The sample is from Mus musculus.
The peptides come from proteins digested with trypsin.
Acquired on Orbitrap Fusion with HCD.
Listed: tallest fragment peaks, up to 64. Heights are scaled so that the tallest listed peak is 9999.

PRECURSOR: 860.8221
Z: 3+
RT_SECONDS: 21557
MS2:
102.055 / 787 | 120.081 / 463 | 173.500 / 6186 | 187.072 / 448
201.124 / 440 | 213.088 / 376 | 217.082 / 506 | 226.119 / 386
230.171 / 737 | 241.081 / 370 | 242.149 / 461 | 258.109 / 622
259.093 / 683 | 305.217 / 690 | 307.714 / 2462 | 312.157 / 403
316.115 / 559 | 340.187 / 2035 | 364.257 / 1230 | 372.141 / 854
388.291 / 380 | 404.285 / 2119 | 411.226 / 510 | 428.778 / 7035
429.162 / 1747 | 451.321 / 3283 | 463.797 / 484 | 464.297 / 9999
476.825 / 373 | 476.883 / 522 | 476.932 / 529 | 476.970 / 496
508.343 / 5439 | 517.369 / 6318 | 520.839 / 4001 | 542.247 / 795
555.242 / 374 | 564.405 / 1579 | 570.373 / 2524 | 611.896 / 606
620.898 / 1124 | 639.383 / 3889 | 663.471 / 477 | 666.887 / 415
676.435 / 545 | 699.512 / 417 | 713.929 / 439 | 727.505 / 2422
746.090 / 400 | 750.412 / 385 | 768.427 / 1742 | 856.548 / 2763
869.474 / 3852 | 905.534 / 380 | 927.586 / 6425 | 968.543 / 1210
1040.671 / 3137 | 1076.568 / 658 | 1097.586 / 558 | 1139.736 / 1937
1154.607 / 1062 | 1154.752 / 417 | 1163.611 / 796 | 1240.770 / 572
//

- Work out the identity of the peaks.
  451.32: y1 +K(+304.21), 508.34: y2 +G, 639.38: y3 +M, 768.43: y4 +E, 869.47: y5 +T, 968.54: y6 +V, 1097.59: y7 +E, 1154.61: y8 +G, 404.29: b1 +(+304.21)-V, 517.37: b2 +L, 727.51: b4 +PL, 856.55: b5 +E, 927.59: b6 +A, 1040.67: b7 +L, 1139.74: b8 +V, 750.41: y4-H2O, 699.51: a4, 187.07: int DA, 201.12: int VT, 217.08: int TD, 258.11: int AGE, 340.19: int PLE, 411.23: int PLEA, 102.06: imm(E), 305.22: cleaved tag

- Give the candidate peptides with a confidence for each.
  (+304.21)-VLPLEALVTDAGEVTEMGK(+304.21)
Reliability: secure, 99%
Competing matches: none found

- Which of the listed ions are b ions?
  b1, b2, b4, b5, b6, b7 and b8.

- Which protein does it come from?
  Stalled ribosome sensor GCN1 (Gcn1, E9PVA8), residues 617 to 635.

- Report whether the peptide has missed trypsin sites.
  None present.